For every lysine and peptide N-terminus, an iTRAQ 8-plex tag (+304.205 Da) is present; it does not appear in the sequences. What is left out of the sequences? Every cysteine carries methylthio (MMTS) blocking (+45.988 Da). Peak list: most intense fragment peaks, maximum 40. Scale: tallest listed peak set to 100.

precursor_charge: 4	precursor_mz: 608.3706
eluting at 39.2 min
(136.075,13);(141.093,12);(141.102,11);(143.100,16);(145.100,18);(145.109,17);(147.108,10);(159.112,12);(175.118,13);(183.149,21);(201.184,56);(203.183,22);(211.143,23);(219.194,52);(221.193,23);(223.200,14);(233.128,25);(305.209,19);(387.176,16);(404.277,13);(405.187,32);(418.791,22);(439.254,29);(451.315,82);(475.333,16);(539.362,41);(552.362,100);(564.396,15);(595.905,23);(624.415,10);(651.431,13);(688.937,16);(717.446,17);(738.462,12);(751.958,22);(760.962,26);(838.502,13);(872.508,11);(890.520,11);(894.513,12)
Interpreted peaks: 451.315 is y1 +K, 552.362 is y2 +T, 651.431 is y3 +V, 738.462 is y4 +S, 404.277 is b1 +V, 418.791 is b2²⁺ +K, 475.333 is b3²⁺ +I, 539.362 is b4²⁺ +Q, 595.905 is b5²⁺ +L, 624.415 is b6²⁺ +G, 688.937 is b7²⁺ +E, 717.446 is b8²⁺ +G, 760.962 is b9²⁺ +S, 890.520 is b12²⁺ +ATS, 751.958 is b9-H2O²⁺, 305.209 is intact tag
Candidates, best first:
* VKIQLGEGSATSVTK [very high]
Precursor mass error: -3.6 ppm; Share of listed intensity explained: 48%; Cleavages seen: 13 of 14; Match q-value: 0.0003; Order not shown by the fragments: A10-T11

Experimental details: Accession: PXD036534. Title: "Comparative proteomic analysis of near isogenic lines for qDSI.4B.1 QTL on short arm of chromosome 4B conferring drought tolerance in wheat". The sample material stems from Triticum aestivum. Experimental condition: strain: near-isogenic line pair qDSI.4B.1-8; material: flag leaf; time: 7 days after anthesis; fraction: 8. Digestion was done with trypsin. Data were collected on Q Exactive HF.